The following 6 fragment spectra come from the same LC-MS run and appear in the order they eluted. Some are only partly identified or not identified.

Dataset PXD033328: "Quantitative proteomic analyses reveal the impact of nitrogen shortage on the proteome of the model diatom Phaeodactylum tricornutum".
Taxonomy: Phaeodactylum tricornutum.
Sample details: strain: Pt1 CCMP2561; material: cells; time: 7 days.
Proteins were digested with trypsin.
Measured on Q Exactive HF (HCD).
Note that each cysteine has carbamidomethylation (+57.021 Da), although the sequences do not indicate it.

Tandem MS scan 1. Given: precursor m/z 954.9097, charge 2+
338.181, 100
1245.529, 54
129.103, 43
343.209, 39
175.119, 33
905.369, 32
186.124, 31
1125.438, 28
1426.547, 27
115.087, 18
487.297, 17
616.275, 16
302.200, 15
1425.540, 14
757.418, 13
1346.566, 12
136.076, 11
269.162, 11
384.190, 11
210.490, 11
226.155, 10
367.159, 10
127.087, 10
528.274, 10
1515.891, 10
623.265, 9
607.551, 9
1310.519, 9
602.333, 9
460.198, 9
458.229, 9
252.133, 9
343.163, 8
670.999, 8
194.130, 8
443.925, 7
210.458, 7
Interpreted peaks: 175.119 y_1, 487.297 y_4, 602.333 y_5, 1245.529 y_12, 623.265 y_12^2, 1346.566 y_13, 343.163 b_3, 186.124 a_2, 136.076 immonium Y
Peptide call: NVEGYTPGGSDDDDAQLR
Match confidence: 90%
Molecular formula: C77H117N23O34; Precursor mass error: -4.4 ppm; Bond coverage: 6 of 17; Protein match: J domain-containing protein (PTTT1_LOCUS14524, A0A8J9X2I2); Precursor neutral mass: 1907.805 Da

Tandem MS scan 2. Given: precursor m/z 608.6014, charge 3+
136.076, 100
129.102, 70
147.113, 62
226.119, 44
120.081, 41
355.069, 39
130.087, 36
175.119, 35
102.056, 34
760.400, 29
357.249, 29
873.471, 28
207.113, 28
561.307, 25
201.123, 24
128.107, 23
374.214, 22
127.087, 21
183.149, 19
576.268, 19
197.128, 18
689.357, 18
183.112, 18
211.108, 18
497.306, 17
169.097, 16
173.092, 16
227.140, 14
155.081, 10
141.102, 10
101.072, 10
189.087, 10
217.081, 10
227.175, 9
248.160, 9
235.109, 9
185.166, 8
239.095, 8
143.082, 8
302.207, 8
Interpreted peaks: no ion series assigned
Peptide call: unidentified
Precursor neutral mass: 1822.782 Da

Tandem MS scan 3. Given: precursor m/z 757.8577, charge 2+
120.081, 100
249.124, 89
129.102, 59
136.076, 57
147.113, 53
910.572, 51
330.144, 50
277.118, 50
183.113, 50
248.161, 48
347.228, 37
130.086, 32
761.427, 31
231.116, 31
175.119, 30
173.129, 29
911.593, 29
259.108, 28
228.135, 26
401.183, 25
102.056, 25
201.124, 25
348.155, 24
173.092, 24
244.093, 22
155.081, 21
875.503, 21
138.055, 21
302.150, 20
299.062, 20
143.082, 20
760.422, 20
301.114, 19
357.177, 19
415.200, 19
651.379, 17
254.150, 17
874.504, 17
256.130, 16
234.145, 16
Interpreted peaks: 147.113 y_1, 234.145 y_2, 347.228 y_3, 228.135 b_2, 357.177 b_3, 129.102 y_1-H2O, 130.086 y_1-NH3, 102.056 immonium E, 120.081 immonium F
Peptide call: INEEGDSFFELSK
Match confidence: 50%
Precursor neutral mass: 1513.701 Da

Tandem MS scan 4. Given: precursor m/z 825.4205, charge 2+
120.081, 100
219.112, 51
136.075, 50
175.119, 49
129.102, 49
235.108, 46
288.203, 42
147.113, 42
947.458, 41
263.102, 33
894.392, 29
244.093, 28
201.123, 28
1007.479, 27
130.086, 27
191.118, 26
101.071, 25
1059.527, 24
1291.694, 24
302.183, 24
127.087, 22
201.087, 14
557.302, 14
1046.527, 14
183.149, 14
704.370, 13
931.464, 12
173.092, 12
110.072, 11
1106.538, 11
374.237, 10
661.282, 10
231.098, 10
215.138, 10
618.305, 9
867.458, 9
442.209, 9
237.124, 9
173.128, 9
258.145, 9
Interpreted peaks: 147.113 y_1, 374.237 y_3, 618.305 y_5, 931.464 y_8, 1059.527 y_10, 219.112 b_2, 129.102 y_1-H2O, 130.086 y_1-NH3, 258.145 y_2-NH3, 191.118 a_2, 101.071 immonium Q, 120.081 immonium F
Peptide call: FAISTAGAALEEDVQK
Match confidence: 85%
Molecular formula: C72H116N18O26; Precursor mass error: -2.6 ppm; Bond coverage: 6 of 15; Protein match: Uncharacterized protein (PHATRDRAFT_12161, B7FYB8); Precursor neutral mass: 1648.826 Da

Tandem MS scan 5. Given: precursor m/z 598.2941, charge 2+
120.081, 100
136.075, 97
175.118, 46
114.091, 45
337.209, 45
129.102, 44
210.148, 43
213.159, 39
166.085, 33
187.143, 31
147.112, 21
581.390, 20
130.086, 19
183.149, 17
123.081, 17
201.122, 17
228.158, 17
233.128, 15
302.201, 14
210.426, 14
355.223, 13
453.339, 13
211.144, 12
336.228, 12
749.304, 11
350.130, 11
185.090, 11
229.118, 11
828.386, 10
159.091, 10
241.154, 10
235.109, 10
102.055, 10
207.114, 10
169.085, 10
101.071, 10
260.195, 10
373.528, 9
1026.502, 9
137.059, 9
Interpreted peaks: no ion series assigned
Peptide call: not identified
Precursor neutral mass: 1194.574 Da

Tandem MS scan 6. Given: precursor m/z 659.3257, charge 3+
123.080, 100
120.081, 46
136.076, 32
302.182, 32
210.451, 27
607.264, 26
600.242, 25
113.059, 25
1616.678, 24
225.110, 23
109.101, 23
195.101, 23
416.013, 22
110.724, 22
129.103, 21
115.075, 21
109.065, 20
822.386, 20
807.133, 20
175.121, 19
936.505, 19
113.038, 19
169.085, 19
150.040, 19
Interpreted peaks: no ion series assigned
Peptide call: unassigned
Precursor neutral mass: 1974.955 Da